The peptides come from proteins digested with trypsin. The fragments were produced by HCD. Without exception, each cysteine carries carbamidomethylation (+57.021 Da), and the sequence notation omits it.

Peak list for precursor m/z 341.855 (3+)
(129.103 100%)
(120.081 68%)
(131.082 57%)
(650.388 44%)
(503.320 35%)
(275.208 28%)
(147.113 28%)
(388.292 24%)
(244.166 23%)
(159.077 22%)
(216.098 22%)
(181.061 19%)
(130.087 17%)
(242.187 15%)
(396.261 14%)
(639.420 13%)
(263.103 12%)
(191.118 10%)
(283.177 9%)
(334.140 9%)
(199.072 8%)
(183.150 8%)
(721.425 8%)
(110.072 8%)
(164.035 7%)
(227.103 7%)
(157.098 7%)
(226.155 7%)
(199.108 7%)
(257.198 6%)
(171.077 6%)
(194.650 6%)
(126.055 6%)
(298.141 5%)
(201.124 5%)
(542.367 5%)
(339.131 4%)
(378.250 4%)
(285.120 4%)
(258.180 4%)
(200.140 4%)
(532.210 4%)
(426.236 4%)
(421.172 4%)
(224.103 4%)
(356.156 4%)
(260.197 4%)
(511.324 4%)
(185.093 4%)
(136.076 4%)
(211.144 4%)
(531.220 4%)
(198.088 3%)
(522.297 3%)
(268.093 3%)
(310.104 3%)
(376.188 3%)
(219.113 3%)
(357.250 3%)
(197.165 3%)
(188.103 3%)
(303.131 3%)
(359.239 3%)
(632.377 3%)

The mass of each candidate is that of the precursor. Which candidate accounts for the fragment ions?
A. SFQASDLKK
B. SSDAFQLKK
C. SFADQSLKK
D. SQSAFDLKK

Selected: D, SQSAFDLKK. Ion types: b and y; matched: 5 for A, 4 for B, 5 for C and 9 for D.

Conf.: 99%
Assignments: 120.081 (immonium F), 129.103 (y1-H2O), 130.087 (y1-NH3), 131.082 (internal-SA-CO), 147.113 (y1), 159.077 (internal-SA), 188.103 (a2), 191.118 (internal-AF-CO), 194.650 (y3 2+), 198.088 (b2-H2O), 199.072 (b2-NH3), 216.098 (b2), 219.113 (internal-AF), 242.187 (internal-LK), 257.198 (y2-H2O), 258.180 (y2-NH3), 263.103 (internal-FD), 275.208 (y2), 285.120 (b3-H2O), 303.131 (b3), 334.140 (internal-AFD), 356.156 (b4-H2O), 376.188 (internal-FDL), 388.292 (y3), 421.172 (internal-SAFD), 503.320 (y4), 632.377 (y5-H2O), 650.388 (y5), 721.425 (y6)